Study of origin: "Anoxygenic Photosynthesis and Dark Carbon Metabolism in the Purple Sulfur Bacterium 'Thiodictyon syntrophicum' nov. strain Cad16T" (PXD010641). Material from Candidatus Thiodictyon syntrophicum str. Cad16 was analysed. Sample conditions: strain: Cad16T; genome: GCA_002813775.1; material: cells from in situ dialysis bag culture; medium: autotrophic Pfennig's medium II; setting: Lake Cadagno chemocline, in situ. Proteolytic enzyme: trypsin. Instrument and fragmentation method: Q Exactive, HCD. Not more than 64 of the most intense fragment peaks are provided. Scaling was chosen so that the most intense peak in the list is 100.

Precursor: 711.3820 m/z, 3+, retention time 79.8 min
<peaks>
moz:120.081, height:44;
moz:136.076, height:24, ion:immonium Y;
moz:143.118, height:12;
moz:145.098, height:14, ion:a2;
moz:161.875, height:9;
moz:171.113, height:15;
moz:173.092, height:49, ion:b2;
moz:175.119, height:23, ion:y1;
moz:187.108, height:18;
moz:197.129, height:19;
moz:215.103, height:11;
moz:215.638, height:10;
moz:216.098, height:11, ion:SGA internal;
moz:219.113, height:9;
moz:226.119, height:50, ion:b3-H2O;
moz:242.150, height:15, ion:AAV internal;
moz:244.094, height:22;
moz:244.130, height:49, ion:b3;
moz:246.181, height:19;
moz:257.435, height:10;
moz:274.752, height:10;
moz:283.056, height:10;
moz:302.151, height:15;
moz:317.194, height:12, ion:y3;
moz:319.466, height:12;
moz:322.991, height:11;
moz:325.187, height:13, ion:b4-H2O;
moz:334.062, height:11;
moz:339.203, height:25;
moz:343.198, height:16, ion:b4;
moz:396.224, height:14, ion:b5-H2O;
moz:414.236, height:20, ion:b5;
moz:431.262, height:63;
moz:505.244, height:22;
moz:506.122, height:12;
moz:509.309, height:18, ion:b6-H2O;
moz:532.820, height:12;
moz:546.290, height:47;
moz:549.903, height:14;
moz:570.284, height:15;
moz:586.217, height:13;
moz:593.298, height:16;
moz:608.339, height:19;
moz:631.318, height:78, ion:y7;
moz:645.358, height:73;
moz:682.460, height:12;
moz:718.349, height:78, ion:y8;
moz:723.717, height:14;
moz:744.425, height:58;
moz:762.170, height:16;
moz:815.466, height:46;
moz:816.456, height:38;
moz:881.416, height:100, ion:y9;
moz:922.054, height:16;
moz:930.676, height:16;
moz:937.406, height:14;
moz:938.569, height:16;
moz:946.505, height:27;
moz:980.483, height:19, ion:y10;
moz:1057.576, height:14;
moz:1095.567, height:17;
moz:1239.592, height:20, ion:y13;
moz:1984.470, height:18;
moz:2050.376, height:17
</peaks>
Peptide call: TAAVALPVVATSAVYSGAADAAR (near certain, 99%)
Mods: none
Chemical formula: C93H154N26O31
Bond coverage: 11 of 22
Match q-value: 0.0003